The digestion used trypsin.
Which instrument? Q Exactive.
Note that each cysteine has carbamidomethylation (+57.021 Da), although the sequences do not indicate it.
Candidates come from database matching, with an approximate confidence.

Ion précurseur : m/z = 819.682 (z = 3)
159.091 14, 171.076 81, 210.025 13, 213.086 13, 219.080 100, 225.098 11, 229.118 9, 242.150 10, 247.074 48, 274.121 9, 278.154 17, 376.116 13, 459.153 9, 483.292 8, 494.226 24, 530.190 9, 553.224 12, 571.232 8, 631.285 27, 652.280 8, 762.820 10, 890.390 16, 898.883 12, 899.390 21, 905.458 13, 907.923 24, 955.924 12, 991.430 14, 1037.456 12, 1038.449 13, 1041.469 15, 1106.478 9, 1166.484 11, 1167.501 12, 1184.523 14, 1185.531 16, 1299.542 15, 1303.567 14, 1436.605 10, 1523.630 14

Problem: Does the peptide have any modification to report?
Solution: None.

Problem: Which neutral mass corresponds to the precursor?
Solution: Subtract 1.00728 from the m/z and multiply the result by 3: 2456.024 Da.

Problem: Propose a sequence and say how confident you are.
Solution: DMETALCLSHDFFCVHSEMK, 0.99

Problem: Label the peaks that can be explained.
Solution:
a2: 219.080
internal SH: 225.098
b2: 247.074
internal LC: 274.121
y2: 278.154
b3: 376.116
b4-H2O: 459.153
y4: 494.226
b5-H2O: 530.190
y5: 631.285
y7: 890.390
y14^2: 898.883
y14^2 isotope: 899.390
y8: 1037.456
y17^2: 1041.469
y9-NH3: 1167.501
y9: 1184.523
y9 isotope: 1185.531
y10: 1299.542
y11: 1436.605
y12: 1523.630